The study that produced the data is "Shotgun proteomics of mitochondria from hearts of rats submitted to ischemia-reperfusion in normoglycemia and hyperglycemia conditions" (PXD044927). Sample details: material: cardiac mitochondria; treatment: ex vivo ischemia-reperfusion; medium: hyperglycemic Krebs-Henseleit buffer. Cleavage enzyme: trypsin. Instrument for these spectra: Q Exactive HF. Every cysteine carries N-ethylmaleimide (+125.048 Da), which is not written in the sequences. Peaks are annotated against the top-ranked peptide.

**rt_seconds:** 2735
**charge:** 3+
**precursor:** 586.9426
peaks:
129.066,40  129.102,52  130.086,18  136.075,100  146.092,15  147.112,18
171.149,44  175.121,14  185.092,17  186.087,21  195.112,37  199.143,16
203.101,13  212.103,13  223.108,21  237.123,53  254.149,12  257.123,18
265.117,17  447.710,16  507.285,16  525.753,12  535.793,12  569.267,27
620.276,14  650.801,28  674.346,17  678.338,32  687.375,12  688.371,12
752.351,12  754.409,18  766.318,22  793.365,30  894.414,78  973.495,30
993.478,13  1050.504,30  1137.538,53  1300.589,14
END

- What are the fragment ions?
  m/z 129.066: b2
m/z 129.102: y1-H2O
m/z 130.086: y1-NH3
m/z 136.075: imm Y
m/z 147.112: y1
m/z 185.092: int. TT-H2O
m/z 186.087: int. GQ
m/z 203.101: int. TT
m/z 237.123: int. TY-CO
m/z 257.123: b3
m/z 265.117: int. TY
m/z 447.710: y6 2+
m/z 525.753: y8 2+
m/z 569.267: y9 2+
m/z 650.801: y10 2+
m/z 678.338: y4
m/z 793.365: y5
m/z 894.414: y6
m/z 993.478: y7
m/z 1050.504: y8
m/z 1137.538: y9
m/z 1300.589: y10

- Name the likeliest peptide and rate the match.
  {"AGQTTYSGVTDCFRK": "confident, 99%"}